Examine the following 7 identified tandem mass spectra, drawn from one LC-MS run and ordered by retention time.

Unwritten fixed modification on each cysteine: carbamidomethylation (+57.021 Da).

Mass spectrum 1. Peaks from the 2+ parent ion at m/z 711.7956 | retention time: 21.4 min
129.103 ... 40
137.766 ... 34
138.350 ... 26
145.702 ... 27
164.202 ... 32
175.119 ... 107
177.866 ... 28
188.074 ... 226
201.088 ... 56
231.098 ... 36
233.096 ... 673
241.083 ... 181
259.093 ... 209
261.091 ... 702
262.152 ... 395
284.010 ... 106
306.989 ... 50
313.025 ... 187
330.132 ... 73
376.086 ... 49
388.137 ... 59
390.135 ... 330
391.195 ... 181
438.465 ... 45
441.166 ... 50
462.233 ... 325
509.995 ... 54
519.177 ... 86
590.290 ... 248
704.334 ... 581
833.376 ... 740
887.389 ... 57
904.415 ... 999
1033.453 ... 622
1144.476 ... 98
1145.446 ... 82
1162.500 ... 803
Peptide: MEEEAENQAESR 99%
Peak assignments: 175.119 -> y1+, 201.088 -> internal-EA, 231.098 -> internal-EE-CO, 233.096 -> a2+, 241.083 -> internal-EE-H2O, 259.093 -> internal-EE, 261.091 -> b2+, 262.152 -> y2+, 330.132 -> internal-EEA, 388.137 -> internal-EEE, 390.135 -> b3+, 391.195 -> y3+, 462.233 -> y4+, 519.177 -> b4+, 590.290 -> y5+, 704.334 -> y6+, 833.376 -> y7+, 887.389 -> y8-NH3+, 904.415 -> y8+, 1033.453 -> y9+, 1162.500 -> y10+

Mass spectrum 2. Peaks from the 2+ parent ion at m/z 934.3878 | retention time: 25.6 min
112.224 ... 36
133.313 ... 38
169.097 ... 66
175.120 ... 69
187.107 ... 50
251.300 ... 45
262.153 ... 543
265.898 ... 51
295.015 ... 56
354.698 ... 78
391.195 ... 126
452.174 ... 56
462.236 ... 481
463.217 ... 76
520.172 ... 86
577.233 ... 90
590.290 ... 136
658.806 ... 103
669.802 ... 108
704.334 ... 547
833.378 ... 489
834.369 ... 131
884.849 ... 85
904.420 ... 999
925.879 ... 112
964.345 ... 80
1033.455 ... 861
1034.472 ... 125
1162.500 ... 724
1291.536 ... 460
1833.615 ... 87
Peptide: VSENM(ox)EEEAENQAESR 99%
Peak assignments: 169.097 -> b2-H2O+, 175.120 -> y1+, 187.107 -> b2+, 262.153 -> y2+, 391.195 -> y3+, 462.236 -> y4+, 520.172 -> internal-ENM(ox)E, 577.233 -> b5+, 590.290 -> y5+, 704.334 -> y6+, 833.378 -> y7+, 884.849 -> y15++, 904.420 -> y8+, 925.879 -> precursor-NH3++, 964.345 -> b8+, 1033.455 -> y9+, 1162.500 -> y10+, 1291.536 -> y11+

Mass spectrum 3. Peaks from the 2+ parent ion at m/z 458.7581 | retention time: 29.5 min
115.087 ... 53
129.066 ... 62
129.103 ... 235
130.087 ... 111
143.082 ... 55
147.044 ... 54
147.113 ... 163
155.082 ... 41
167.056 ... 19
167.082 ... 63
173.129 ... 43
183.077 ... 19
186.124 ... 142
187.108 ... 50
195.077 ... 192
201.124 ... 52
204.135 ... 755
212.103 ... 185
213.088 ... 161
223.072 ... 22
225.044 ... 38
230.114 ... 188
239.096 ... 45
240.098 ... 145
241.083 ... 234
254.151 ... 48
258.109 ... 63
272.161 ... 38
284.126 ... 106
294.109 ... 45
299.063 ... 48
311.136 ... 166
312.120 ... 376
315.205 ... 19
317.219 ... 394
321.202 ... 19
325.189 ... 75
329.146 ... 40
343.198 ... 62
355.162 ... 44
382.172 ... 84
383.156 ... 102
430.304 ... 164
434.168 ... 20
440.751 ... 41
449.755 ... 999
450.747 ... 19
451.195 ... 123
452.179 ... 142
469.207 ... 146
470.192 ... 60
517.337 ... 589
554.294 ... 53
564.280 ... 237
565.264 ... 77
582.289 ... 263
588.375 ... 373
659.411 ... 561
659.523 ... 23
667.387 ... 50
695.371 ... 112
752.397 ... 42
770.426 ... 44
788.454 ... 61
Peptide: QEAASLLGK 90%
Peak assignments: 115.087 -> internal-AA-CO, 129.103 -> y1-H2O+, 130.087 -> y1-NH3+, 143.082 -> internal-AA, 147.113 -> y1+, 173.129 -> internal-SL-CO, 186.124 -> y2-H2O+, 187.108 -> y2-NH3+, 201.124 -> internal-SL, 204.135 -> y2+, 230.114 -> a2+, 240.098 -> b2-H2O+, 241.083 -> b2-NH3+, 254.151 -> internal-ASL-H2O, 258.109 -> b2+, 272.161 -> internal-ASL, 311.136 -> b3-H2O+, 312.120 -> b3-NH3+, 317.219 -> y3+, 321.202 -> y7-H2O++, 329.146 -> b3+, 343.198 -> internal-AASL, 382.172 -> b4-H2O+, 383.156 -> b4-NH3+, 430.304 -> y4+, 449.755 -> precursor-H2O++, 469.207 -> b5-H2O+, 470.192 -> b5-NH3+, 517.337 -> y5+, 582.289 -> b6-H2O+, 588.375 -> y6+, 659.411 -> y7+, 695.371 -> b7-H2O+, 752.397 -> b8-H2O+, 788.454 -> y8+

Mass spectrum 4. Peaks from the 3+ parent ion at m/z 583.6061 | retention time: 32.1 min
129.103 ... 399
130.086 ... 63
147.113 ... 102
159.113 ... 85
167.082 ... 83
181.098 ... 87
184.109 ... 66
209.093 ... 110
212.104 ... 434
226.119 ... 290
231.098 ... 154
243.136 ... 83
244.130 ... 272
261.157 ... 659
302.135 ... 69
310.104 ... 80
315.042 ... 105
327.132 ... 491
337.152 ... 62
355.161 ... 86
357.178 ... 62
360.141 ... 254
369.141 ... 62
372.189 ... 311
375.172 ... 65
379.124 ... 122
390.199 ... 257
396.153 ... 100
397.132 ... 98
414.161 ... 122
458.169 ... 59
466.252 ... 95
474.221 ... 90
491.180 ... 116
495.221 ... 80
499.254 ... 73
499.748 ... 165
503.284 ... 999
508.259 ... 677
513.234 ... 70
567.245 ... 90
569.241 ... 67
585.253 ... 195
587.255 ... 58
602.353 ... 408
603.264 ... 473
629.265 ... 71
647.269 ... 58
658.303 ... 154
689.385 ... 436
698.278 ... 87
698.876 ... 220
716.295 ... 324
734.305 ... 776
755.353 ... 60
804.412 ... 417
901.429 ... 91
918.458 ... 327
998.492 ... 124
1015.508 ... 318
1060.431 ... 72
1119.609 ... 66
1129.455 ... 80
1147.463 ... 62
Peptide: DKTEEMPNDSVLENK 99%
Peak assignments: 129.103 -> y1-H2O+, 130.086 -> y1-NH3+, 147.113 -> y1+, 184.109 -> internal-PN-CO, 212.104 -> internal-PN, 226.119 -> b2-H2O+, 231.098 -> internal-TE, 243.136 -> internal-LE, 244.130 -> b2+, 261.157 -> y2+, 302.135 -> b5++, 327.132 -> internal-PND, 357.178 -> internal-LEN, 360.141 -> internal-TEE, 372.189 -> y3-H2O+, 390.199 -> y3+, 414.161 -> internal-PNDS, 458.169 -> internal-MPND, 474.221 -> b4+, 491.180 -> internal-TEEM, 499.254 -> y9-H2O++, 499.748 -> y9-NH3++, 503.284 -> y4+, 508.259 -> y9++, 513.234 -> internal-PNDSV, 585.253 -> b5-H2O+, 602.353 -> y5+, 603.264 -> b5+, 689.385 -> y6+, 716.295 -> b6-H2O+, 734.305 -> b6+, 804.412 -> y7+, 901.429 -> y8-NH3+, 918.458 -> y8+, 998.492 -> y9-NH3+, 1015.508 -> y9+, 1060.431 -> b9+, 1129.455 -> b10-H2O+, 1147.463 -> b10+

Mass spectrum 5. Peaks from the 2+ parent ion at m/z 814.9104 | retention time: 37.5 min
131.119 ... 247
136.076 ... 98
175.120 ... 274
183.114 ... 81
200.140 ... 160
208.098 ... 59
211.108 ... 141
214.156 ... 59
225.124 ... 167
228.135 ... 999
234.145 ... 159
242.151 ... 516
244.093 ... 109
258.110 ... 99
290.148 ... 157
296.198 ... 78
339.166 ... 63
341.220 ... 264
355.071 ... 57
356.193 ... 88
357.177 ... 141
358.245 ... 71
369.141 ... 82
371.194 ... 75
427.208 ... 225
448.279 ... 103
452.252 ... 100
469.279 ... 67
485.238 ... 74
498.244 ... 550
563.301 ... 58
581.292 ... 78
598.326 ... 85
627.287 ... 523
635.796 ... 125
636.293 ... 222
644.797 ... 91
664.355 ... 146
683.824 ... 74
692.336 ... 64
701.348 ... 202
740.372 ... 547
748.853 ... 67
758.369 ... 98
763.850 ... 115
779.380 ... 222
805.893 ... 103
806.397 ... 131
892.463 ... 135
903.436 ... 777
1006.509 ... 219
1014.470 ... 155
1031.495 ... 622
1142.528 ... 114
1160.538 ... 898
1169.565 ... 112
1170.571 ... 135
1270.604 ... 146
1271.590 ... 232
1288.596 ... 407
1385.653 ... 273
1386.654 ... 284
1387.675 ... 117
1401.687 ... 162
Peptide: LNLQEQYLEAHDR 99%
Peak assignments: 136.076 -> imm Y, 175.120 -> y1+, 200.140 -> a2+, 211.108 -> b2-NH3+, 214.156 -> internal-LQ-CO, 228.135 -> b2+, 242.151 -> internal-LQ, 258.110 -> internal-QE, 290.148 -> y2+, 341.220 -> b3+, 356.193 -> internal-NLQ, 371.194 -> internal-LQE, 427.208 -> y3+, 452.252 -> b4-NH3+, 469.279 -> b4+, 485.238 -> internal-NLQE, 498.244 -> y4+, 581.292 -> b5-NH3+, 598.326 -> b5+, 627.287 -> y5+, 635.796 -> y10-H2O++, 636.293 -> y10-NH3++, 644.797 -> y10++, 692.336 -> y11-H2O++, 701.348 -> y11++, 740.372 -> y6+, 758.369 -> y12++, 806.397 -> precursor-NH3++, 903.436 -> y7+, 1014.470 -> y8-NH3+, 1031.495 -> y8+, 1142.528 -> y9-H2O+, 1160.538 -> y9+, 1288.596 -> y10+, 1401.687 -> y11+

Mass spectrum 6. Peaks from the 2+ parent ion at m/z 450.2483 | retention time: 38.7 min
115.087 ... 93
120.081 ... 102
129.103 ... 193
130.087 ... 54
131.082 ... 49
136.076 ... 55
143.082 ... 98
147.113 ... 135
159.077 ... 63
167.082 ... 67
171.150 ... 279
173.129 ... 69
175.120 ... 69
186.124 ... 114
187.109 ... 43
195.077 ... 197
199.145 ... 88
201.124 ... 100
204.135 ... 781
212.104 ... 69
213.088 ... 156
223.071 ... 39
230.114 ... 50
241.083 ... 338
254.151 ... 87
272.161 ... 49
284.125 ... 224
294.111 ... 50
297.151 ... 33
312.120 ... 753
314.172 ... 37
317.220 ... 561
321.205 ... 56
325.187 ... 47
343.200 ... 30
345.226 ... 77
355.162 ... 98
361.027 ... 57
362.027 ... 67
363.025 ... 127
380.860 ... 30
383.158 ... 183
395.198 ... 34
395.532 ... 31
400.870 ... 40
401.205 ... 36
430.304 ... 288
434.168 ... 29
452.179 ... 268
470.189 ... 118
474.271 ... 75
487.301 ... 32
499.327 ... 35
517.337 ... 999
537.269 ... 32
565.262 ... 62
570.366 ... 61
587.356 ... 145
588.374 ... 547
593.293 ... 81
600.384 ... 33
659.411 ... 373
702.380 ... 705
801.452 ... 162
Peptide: (pyro)-QEAASLLGK 99%
Peak assignments: 115.087 -> internal-AA-CO, 129.103 -> y1-H2O+, 130.087 -> y1-NH3+, 131.082 -> internal-AS-CO, 143.082 -> internal-AA, 147.113 -> y1+, 159.077 -> internal-AS, 173.129 -> internal-SL-CO, 186.124 -> y2-H2O+, 187.109 -> y2-NH3+, 201.124 -> internal-SL, 204.135 -> y2+, 212.104 -> internal-AAS-H2O, 213.088 -> a2+, 223.071 -> b2-H2O+, 230.114 -> internal-AAS, 241.083 -> b2+, 254.151 -> internal-ASL-H2O, 272.161 -> internal-ASL, 284.125 -> a3+, 294.111 -> b3-H2O+, 312.120 -> b3+, 317.220 -> y3+, 321.205 -> y7-H2O++, 343.200 -> internal-AASL, 355.162 -> a4+, 383.158 -> b4+, 430.304 -> y4+, 452.179 -> b5-H2O+, 470.189 -> b5+, 499.327 -> y5-H2O+, 517.337 -> y5+, 565.262 -> b6-H2O+, 570.366 -> y6-H2O+, 588.374 -> y6+, 659.411 -> y7+

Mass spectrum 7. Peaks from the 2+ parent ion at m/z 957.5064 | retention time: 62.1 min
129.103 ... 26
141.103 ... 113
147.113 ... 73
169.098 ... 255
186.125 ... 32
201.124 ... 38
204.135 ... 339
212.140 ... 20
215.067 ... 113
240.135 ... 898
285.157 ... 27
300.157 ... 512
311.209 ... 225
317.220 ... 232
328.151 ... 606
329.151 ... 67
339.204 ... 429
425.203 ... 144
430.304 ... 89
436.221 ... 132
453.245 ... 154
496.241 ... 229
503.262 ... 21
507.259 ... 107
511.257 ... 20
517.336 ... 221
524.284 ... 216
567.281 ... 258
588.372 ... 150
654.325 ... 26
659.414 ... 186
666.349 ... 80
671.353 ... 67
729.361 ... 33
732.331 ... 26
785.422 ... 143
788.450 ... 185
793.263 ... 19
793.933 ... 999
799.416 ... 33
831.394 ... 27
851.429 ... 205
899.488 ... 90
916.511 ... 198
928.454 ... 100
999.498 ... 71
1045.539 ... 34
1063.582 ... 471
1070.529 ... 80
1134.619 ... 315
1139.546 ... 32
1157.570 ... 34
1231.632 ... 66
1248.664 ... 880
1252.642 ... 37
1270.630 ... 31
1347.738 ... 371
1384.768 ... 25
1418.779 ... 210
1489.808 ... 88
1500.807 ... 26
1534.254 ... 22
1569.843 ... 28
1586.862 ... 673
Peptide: (ac)-GDIPAAVNAFQEAASLLGK 99%
Peak assignments: 129.103 -> y1-H2O+, 141.103 -> internal-PA-CO, 147.113 -> y1+, 169.098 -> internal-PA, 186.125 -> y2-H2O+, 201.124 -> internal-SL, 204.135 -> y2+, 215.067 -> b2+, 240.135 -> internal-PAA, 285.157 -> internal-AVN, 300.157 -> a3+, 317.220 -> y3+, 328.151 -> b3+, 339.204 -> internal-PAAV, 425.203 -> b4+, 430.304 -> y4+, 453.245 -> internal-PAAVN, 496.241 -> b5+, 517.336 -> y5+, 524.284 -> internal-PAAVNA, 567.281 -> b6+, 588.372 -> y6+, 659.414 -> y7+, 666.349 -> b7+, 785.422 -> y16-NH3++, 788.450 -> y8+, 793.933 -> y16++, 851.429 -> b9+, 899.488 -> y9-NH3+, 916.511 -> y9+, 1063.582 -> y10+, 1134.619 -> y11+, 1231.632 -> y12-NH3+, 1248.664 -> y12+, 1347.738 -> y13+, 1418.779 -> y14+, 1489.808 -> y15+, 1569.843 -> y16-NH3+, 1586.862 -> y16+

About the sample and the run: The sample analysed here came from Homo sapiens. Ion dissociation was performed by HCD.